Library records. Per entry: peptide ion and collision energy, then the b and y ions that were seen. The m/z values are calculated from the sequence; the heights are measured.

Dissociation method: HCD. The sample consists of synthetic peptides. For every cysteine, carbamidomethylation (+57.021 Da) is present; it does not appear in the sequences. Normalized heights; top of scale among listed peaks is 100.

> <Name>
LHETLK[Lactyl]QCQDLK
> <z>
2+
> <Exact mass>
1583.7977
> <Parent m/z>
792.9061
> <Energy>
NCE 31
m/z | Height | label
147.113 | 19 | y1
251.150 | 100 | b2
260.197 | 25 | y2
375.224 | 8 | y3
380.193 | 38 | b3
397.724 | 1 | b6^2
461.753 | 1 | b7^2
481.241 | 13 | b4
503.282 | 5 | y4
541.769 | 1 | b8^2
594.325 | 8 | b5
791.372 | 1 | y6
794.441 | 12 | b6
922.499 | 8 | b7
1205.620 | 1 | y9

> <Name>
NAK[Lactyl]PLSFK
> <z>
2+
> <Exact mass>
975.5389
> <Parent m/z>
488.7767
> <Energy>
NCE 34
m/z | Height | label
147.113 | 15 | y1
186.087 | 11 | b2
294.181 | 12 | y2
296.179 | 2 | y5^2
381.213 | 33 | y3
386.203 | 25 | b3
396.237 | 5 | y6^2
494.297 | 10 | y4
591.350 | 100 | y5
791.466 | 23 | y6
862.503 | 4 | y7

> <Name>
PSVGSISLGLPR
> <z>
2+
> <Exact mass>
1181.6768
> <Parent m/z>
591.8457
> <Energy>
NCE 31
m/z | Height | label
175.119 | 24 | y1
185.092 | 81 | b2
272.172 | 23 | y2
284.160 | 20 | b3
341.182 | 11 | b4
378.242 | 1 | y7^2
385.256 | 11 | y3
421.758 | 1 | y8^2
428.214 | 9 | b5
442.277 | 17 | y4
499.803 | 1 | y10^2
541.298 | 5 | b6
543.319 | 2 | y11^2
555.361 | 12 | y5
642.393 | 48 | y6
755.477 | 19 | y7
798.436 | 2 | b9
842.509 | 27 | y8
899.531 | 100 | y9
911.520 | 1 | b10
998.599 | 47 | y10
1085.631 | 50 | y11

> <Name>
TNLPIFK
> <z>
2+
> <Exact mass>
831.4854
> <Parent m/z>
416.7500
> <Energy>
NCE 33
m/z | Height | label
147.113 | 56 | y1
216.098 | 90 | b2
252.663 | 5 | y4^2
294.181 | 100 | y2
329.182 | 4 | b3
407.265 | 17 | y3
504.318 | 75 | y4
617.402 | 20 | y5
731.445 | 9 | y6

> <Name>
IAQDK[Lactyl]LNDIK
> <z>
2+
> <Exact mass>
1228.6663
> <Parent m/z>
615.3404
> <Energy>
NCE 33
m/z | Height | label
147.113 | 56 | y1
185.128 | 43 | b2
260.197 | 59 | y2
313.187 | 11 | b3
375.224 | 16 | y3
428.214 | 5 | b4
489.267 | 57 | y4
523.280 | 17 | y8^2
558.798 | 7 | y9^2
602.351 | 52 | y5
628.330 | 9 | b5
802.467 | 39 | y6
855.457 | 3 | b7
917.494 | 100 | y7
970.484 | 6 | b8
1045.552 | 48 | y8
1116.589 | 71 | y9

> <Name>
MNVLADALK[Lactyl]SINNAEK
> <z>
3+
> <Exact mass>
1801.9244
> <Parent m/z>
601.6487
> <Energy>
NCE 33
m/z | Height | label
147.113 | 6 | y1
246.091 | 41 | b2
276.155 | 5 | y2
344.685 | 1 | y6^2
345.159 | 27 | b3
347.193 | 5 | y3
388.201 | 2 | y7^2
458.243 | 5 | b4
461.235 | 10 | y4
488.259 | 6 | y8^2
529.280 | 6 | b5
544.801 | 2 | y9^2
558.292 | 1 | b10^2
575.278 | 40 | y5
644.307 | 10 | b6
673.352 | 4 | y12^2
688.362 | 23 | y6
715.344 | 17 | b7
729.894 | 1 | y13^2
775.394 | 100 | y7
828.428 | 8 | b8
975.511 | 42 | y8
1088.595 | 7 | y9
1159.632 | 3 | y10
1274.659 | 3 | y11
1345.696 | 3 | y12

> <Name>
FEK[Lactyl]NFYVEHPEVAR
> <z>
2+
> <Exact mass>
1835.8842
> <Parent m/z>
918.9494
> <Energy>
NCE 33
m/z | Height | label
175.119 | 23 | y1
246.156 | 10 | y2
277.118 | 10 | b2
345.224 | 16 | y3
419.214 | 1 | y7^2
468.749 | 2 | y8^2
474.267 | 6 | y4
477.234 | 37 | b3
550.280 | 4 | y9^2
571.320 | 100 | y5
591.277 | 14 | b4
623.814 | 4 | y10^2
680.836 | 2 | y11^2
708.379 | 76 | y6
738.346 | 14 | b5
780.894 | 8 | y12^2
837.421 | 66 | y7
845.415 | 3 | y13^2
901.409 | 4 | b6
936.490 | 72 | y8
1000.477 | 1 | b7
1099.553 | 86 | y9
1129.520 | 1 | b8
1246.621 | 48 | y10
1266.579 | 5 | b9
1360.664 | 48 | y11
1492.674 | 1 | b11
1560.781 | 9 | y12

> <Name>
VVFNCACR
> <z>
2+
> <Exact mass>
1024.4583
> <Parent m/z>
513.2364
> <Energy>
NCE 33
m/z | Height | label
175.119 | 10 | y1
199.144 | 20 | b2
335.150 | 5 | y2
340.634 | 1 | y5^2
406.187 | 9 | y3
414.168 | 2 | y6^2
566.217 | 22 | y4
680.260 | 37 | y5
827.329 | 100 | y6
926.397 | 12 | y7

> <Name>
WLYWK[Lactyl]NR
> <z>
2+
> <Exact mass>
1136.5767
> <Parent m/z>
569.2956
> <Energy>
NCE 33
m/z | Height | label
175.119 | 13 | y1
289.162 | 7 | y2
300.171 | 15 | b2
338.182 | 1 | y4^2
419.714 | 1 | y5^2
463.234 | 4 | b3
489.278 | 19 | y3
675.357 | 42 | y4
838.421 | 100 | y5
951.505 | 27 | y6

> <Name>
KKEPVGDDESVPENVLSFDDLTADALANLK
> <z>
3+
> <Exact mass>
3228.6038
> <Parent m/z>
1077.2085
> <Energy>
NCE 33
m/z | Height | label
129.102 | 85 | b2^2
147.113 | 61 | y1
242.150 | 100 | b4^2
260.197 | 22 | y2
445.277 | 41 | y4
483.293 | 55 | b4
629.398 | 30 | y6
754.409 | 24 | b7
815.462 | 47 | y8
910.475 | 27 | y17^2
916.510 | 22 | y9
1184.579 | 93 | b11
1259.648 | 32 | y12
1406.716 | 26 | y13
1493.748 | 31 | y14